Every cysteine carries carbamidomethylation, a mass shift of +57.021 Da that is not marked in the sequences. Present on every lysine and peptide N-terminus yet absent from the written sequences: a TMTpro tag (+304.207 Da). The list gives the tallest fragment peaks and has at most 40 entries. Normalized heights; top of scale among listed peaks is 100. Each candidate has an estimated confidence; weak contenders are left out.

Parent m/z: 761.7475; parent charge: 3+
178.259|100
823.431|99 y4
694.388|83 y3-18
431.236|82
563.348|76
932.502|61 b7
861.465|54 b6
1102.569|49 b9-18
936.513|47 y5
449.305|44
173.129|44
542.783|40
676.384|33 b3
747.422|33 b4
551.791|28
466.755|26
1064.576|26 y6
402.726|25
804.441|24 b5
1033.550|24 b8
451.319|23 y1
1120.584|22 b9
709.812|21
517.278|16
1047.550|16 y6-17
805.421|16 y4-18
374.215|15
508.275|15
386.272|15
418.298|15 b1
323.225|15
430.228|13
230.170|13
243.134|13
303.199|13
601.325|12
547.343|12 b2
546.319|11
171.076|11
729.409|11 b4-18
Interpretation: LEEAGGATSVQIE[Dehydrated]M[Oxidation]NK [likely]

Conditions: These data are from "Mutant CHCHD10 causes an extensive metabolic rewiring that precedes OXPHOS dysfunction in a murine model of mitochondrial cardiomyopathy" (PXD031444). Source organism: Mus musculus. The sample: material: heart. Digestion enzyme: trypsin. Acquisition: HCD on Orbitrap Fusion Lumos.